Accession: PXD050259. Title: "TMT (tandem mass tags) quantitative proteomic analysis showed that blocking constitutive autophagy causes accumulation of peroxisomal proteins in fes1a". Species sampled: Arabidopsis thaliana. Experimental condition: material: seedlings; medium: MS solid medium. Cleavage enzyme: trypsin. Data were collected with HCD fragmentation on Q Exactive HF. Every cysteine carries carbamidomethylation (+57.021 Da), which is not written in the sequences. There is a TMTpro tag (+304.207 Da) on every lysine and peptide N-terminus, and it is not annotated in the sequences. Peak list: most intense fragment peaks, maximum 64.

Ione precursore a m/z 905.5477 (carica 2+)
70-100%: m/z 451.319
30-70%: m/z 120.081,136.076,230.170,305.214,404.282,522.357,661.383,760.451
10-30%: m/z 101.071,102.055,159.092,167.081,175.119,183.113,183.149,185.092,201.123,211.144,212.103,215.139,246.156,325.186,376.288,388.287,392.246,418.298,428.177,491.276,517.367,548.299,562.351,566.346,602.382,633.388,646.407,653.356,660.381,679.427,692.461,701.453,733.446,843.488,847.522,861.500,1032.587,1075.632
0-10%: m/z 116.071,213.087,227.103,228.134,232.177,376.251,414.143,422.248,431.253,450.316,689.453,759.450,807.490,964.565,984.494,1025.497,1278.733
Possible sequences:
* VIESLGEVLDK (confidence 99%)
Modified residues: only the fixed ones; Molecular formula: C69[13C]14H142N14[15N]4O25; Calculated mass: 1809.0745 Da; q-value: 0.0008
Peak annotations: 451.319 y1+ | 305.214 whole tag | 404.282 b1+ | 102.055 imm E | 679.427 y3+ | 517.367 b2+ | 376.288 a1+ | 566.346 y2+ | 646.407 b3+ | 733.446 b4+ | 1032.587 b7+ | 964.565 y6+